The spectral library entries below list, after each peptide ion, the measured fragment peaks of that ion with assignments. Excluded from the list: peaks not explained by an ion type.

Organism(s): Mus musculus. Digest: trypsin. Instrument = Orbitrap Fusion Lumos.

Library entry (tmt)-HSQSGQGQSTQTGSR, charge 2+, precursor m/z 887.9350
'1408.641' '80' (y14)
'1390.626' '13' (y14-18)
'1321.606' '16' (y13)
'1193.548' '22' (y12)
'1106.515' '28' (y11)
'1039.510' '17' (b8)
'854.430' '24' (b6)
'726.368' '14' (b5)
'669.351' '20' (b4)
'649.322' '11' (y6)
'582.317' '17' (b3)
'520.257' '10' (b8^2)
'456.229' '14' (b7^2)
'454.261' '21' (b2)
'420.219' '9' (y4)
'367.228' '53' (b1)
'339.233' '36' (a1)
'230.169' '100' (cleaved tag)
'175.118' '12' (y1)
Match probability: 99%

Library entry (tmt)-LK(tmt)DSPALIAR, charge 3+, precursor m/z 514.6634
'1183.743' '77' (b7)
'1070.660' '100' (b6)
'842.469' '5' (y8)
'815.538' '94' (b3)
'727.444' '55' (y7)
'648.919' '9' (b8^2)
'640.413' '18' (y6)
'600.369' '18' (y9^2)
'543.360' '7' (y5)
'508.660' '8' (precursor-18^3)
'500.315' '9' (b5^2)
'491.307' '5' (b5-18^2)
'472.323' '5' (y4)
'451.789' '27' (b4^2)
'343.254' '6' (b1)
'315.259' '5' (a1)
'282.181' '7' (int(PAL))
'256.128' '6' (int(SPA))
'230.170' '53' (cleaved tag)
'229.129' '9' (y2-17)
'175.119' '44' (y1)
'169.097' '5' (int(PA))
'158.092' '13' (y1-17)
'112.087' '3' (imm R-17)
Match probability: 99%

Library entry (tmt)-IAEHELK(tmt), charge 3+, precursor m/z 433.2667
'809.435' '4' (b5)
'781.438' '2' (a5)
'755.462' '1' (y4)
'680.392' '21' (b4)
'652.397' '5' (a4)
'618.402' '22' (y3)
'600.391' '6' (y3-18)
'543.334' '100' (b3)
'515.339' '25' (a3)
'489.359' '40' (y2)
'427.264' '1' (precursor-18^3)
'414.291' '46' (b2)
'396.150' '1' (int(EHE))
'386.296' '5' (a2)
'378.234' '2' (y4^2)
'376.275' '47' (y1)
'359.248' '1' (y1-17)
'343.254' '25' (b1)
'338.146' '2' (int(AEH))
'331.694' '1' (b4-18^2)
'315.259' '12' (a1)
'267.109' '5' (int(EH))
'249.098' '6' (int(EH-18))
'239.114' '3' (int(EH-28))
'230.170' '47' (cleaved tag)
'111.073' '2' (imm H iso1)
'110.071' '71' (imm H)
'102.055' '5' (imm E)
Match probability: 99%

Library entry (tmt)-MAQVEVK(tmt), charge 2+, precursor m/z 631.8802
'902.549' '36' (y6)
'887.485' '20' (b6)
'859.489' '4' (a6)
'831.512' '13' (y5)
'813.501' '4' (y5-18)
'788.416' '56' (b5)
'760.421' '7' (a5)
'703.454' '30' (y4)
'659.374' '30' (b4)
'623.367' '6' (precursor-17^2)
'622.875' '3' (precursor-18^2)
'604.386' '36' (y3)
'586.375' '5' (y3-18)
'560.306' '68' (b3)
'532.311' '14' (a3)
'475.343' '35' (y2)
'432.247' '37' (b2)
'428.213' '2' (int(AQVE))
'404.252' '10' (a2)
'376.275' '46' (y1)
'361.210' '42' (b1)
'333.215' '26' (a1)
'299.171' '3' (int(AQV))
'230.170' '100' (cleaved tag)
'200.103' '6' (int(AQ))
Match probability: 99%

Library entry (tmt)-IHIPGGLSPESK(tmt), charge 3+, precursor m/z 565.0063
'1100.604' '3' (y9)
'1003.565' '3' (y8)
'804.492' '11' (b6)
'776.433' '17' (y5)
'689.402' '88' (y4)
'593.396' '70' (b3)
'592.350' '32' (y3)
'574.338' '6' (y3-18)
'502.808' '3' (b8^2)
'493.802' '3' (b8-18^2)
'480.312' '100' (b2)
'463.307' '59' (y2)
'452.317' '12' (a2)
'445.294' '5' (y2-18)
'412.218' '6' (int(PGGLS))
'402.749' '16' (b6^2)
'388.720' '4' (y5^2)
'376.275' '20' (y1)
'374.238' '6' (b5^2)
'343.254' '33' (b1)
'336.199' '5' (y4-18^2)
'325.187' '6' (int(IPGG))
'315.259' '12' (a1)
'315.166' '3' (int(GGLS))
'297.202' '4' (b3^2)
'230.170' '29' (cleaved tag)
'227.102' '8' (int(PE))
'212.102' '25' (int(PGG))
'199.107' '11' (int(PE-28))
'185.092' '4' (int(SP))
'157.097' '3' (int(SP-28))
'155.081' '7' (int(PG))
'110.071' '3' (imm H)
Match probability: 99%

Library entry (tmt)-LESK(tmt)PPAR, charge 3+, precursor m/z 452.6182
'1013.640' '7' (b5)
'1013.592' '16' (y7)
'995.582' '3' (y7-18)
'985.645' '3' (a5)
'916.586' '100' (b4)
'898.577' '4' (b4-18)
'888.591' '45' (a4)
'884.551' '16' (y6)
'591.369' '7' (b7^2)
'574.339' '6' (int(ESK(tmt)))
'559.329' '10' (b3)
'556.329' '3' (int(ESK(tmt)-18))
'541.318' '2' (b3-18)
'531.334' '3' (a3)
'472.297' '17' (b2)
'440.261' '36' (y4)
'423.235' '28' (y4-17)
'399.263' '3' (y5^2)
'343.254' '14' (b1)
'343.209' '6' (y3)
'326.182' '12' (y3-17)
'315.259' '9' (a1)
'266.150' '4' (int(PPA))
'246.155' '2' (y2)
'230.170' '82' (cleaved tag)
'229.130' '2' (y2-17)
'175.119' '60' (y1)
'158.092' '11' (y1-17)
'157.108' '2' (y1-18)
'112.087' '3' (imm R-17)
Match probability: 99%